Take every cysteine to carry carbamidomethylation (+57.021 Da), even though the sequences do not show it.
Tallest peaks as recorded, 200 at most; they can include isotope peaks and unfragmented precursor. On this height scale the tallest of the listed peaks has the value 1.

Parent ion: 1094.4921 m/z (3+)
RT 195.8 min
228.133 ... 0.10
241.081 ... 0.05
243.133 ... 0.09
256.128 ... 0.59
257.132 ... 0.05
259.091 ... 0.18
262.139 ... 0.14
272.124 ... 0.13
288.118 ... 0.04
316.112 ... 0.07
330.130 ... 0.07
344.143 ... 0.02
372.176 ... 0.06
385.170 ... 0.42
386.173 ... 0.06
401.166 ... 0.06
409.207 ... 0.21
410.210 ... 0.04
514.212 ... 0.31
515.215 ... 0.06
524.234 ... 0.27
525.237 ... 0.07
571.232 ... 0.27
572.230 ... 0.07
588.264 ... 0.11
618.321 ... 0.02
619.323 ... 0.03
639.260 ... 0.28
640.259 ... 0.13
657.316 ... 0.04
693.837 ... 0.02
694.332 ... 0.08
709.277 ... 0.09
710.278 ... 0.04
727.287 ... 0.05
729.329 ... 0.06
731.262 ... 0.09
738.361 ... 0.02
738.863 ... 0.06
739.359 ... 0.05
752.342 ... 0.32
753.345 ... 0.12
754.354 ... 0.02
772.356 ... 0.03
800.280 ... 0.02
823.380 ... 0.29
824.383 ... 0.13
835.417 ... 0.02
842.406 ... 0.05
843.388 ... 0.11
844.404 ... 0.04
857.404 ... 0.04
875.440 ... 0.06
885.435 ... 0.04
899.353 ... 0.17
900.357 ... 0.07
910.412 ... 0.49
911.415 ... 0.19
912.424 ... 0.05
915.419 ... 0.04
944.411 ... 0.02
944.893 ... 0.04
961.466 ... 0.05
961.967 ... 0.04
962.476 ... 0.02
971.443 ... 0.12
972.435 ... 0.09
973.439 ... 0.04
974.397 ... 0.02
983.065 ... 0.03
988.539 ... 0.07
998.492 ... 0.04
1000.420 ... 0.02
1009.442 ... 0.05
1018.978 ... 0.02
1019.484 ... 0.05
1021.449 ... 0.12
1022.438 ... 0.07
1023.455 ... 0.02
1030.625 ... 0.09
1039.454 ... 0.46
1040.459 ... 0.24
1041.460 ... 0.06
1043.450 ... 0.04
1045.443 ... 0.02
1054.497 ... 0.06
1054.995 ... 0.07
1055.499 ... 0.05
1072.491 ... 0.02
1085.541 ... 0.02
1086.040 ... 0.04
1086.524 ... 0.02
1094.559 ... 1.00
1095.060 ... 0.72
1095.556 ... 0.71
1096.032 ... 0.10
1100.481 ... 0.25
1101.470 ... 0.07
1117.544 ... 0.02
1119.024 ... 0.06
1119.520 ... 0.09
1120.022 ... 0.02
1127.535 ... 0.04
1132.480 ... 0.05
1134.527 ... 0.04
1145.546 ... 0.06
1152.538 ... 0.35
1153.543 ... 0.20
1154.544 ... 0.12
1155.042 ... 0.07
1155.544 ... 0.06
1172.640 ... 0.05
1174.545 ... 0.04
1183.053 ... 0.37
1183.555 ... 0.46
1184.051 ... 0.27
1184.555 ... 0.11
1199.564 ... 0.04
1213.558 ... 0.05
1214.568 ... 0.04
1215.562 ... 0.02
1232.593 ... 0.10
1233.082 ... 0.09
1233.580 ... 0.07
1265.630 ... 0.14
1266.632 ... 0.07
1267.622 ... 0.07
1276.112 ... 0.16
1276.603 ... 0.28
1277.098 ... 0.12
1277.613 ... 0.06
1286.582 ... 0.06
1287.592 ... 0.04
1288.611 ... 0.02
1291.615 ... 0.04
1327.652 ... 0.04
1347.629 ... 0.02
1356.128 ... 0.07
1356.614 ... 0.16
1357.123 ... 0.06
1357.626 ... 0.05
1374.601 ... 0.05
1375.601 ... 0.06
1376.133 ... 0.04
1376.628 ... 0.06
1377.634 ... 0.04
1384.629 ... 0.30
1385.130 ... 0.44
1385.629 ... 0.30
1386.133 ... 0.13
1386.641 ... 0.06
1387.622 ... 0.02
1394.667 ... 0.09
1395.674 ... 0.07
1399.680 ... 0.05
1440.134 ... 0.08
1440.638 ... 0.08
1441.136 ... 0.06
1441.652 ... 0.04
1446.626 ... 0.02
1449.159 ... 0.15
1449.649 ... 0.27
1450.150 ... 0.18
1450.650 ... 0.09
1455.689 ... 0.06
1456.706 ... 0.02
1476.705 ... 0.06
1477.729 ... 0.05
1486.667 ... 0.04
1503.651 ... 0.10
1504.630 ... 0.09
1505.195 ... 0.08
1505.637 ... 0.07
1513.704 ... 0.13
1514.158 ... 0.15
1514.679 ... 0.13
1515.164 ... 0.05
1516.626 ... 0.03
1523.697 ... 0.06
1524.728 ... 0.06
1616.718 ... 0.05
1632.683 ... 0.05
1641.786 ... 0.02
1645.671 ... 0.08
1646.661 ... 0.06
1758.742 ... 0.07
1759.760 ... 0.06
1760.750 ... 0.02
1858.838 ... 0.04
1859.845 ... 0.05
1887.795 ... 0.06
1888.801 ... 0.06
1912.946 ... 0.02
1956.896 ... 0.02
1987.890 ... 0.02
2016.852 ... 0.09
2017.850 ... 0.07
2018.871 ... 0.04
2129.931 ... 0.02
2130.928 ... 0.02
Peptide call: [Acetyl]-AAAEEGCSVGAEADRELEELLESALDDFDK
Confidence in the match: 99%
Chemical formula: C136H213N35O57S
Error: -0.6 ppm
Source protein: Peroxisomal biogenesis factor 19 (PEX19, P40855)
Species: Homo sapiens
Precursor neutral mass: 3280.454 Da
Peak identities:
* 262.139 = y2+
* 409.207 = y3+
* 524.234 = y4+
* 639.260 = y5+
* 752.342 = y6+
* 823.380 = y7+
* 910.412 = y8+
* 1039.454 = y9+
* 1152.538 = y10+
* 1265.630 = y11+
* 1394.667 = y12+
* 1523.697 = y13+
* 961.466 = y16++
* 1018.978 = y17++
* 1054.497 = y18++
* 1119.024 = y19++
* 1183.053 = y21++
* 1232.593 = y22++
* 1276.112 = y23++
* 1356.128 = y24++
* 1384.629 = y25++
* 1449.159 = y26++
* 1009.442 = y27+++
* 256.128 = b3+
* 385.170 = b4+
* 514.212 = b5+
* 571.232 = b6+
* 731.262 = b7+
* 1516.626 = b15+
* 1645.671 = b16+
* 1758.742 = b17+
* 1887.795 = b18+
* 944.411 = b18++
* 2016.852 = b19+
* 2129.931 = b20+
* 1021.449 = y9-H2O+
* 1022.438 = y9-NH3+
* 1134.527 = y10-H2O+
* 1145.546 = y20-H2O++
* 1174.545 = y21-NH3++
* 1440.134 = y26-H2O++
* 800.280 = b8-H2O+
* 899.353 = b9-H2O+
* 228.133 = a3+
* 241.081 = EE-H2O internal
* 243.133 = EL internal
* 259.091 = EE internal
* 272.124 = AAE internal
* 288.118 = ESA internal
* 316.112 = EEG internal
* 330.130 = AEE internal
* 344.143 = LDD internal
* 372.176 = ELE internal
* 401.166 = AAEE internal
* 257.132 = b3+ iso1
* 386.173 = b4+ iso1
* 410.210 = y3+ iso1
* 515.215 = b5+ iso1
* 525.237 = y4+ iso1
* 572.230 = b6+ iso1
* 640.259 = y5+ iso1
* 753.345 = y6+ iso1
* 754.354 = y6+ iso2
* 824.383 = y7+ iso1
* 900.357 = b9-H2O+ iso1
* 911.415 = y8+ iso1
* 912.424 = y8+ iso2
* 961.967 = y16++ iso1
* 962.476 = y16++ iso2
* 1019.484 = y17++ iso1
* 1040.459 = y9+ iso1
* 1041.460 = y9+ iso2
* 1054.995 = y18++ iso1
* 1055.499 = y18++ iso2
* 1119.520 = y19++ iso1
* 1120.022 = y19++ iso2
* 1153.543 = y10+ iso1
* 1154.544 = y10+ iso2
* 1155.544 = y10+ iso3
* 1183.555 = y21++ iso1
* 1184.051 = y21++ iso2
* 1184.555 = y21++ iso3
* 1266.632 = y11+ iso1
* 1276.603 = y23++ iso1
* 1277.098 = y23++ iso2
* 1385.130 = y25++ iso1
* 1385.629 = y25++ iso2
* 1386.133 = y25++ iso3
* 1395.674 = y12+ iso1
* 1440.638 = y26-H2O++ iso1
* 1441.136 = y26-H2O++ iso2
* 1449.649 = y26++ iso1
* 1450.150 = y26++ iso2
* 1450.650 = y26++ iso3
* 1646.661 = b16+ iso1
* 1759.760 = b17+ iso1
* 1760.750 = b17+ iso2
* 1888.801 = b18+ iso1
* 2017.850 = b19+ iso1
* 2130.928 = b20+ iso1

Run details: Sample from Homo sapiens. Conditions of this sample: material: colon mucosal biopsy (sigmoid colon); clinical group: healthy; treatment: RNAlater; time: 0 min before stabilization; method: label-free nanoLC-MS/MS, Q Exactive Plus, positive HCD. Enzyme used for proteolysis: trypsin. Dissociation method: HCD.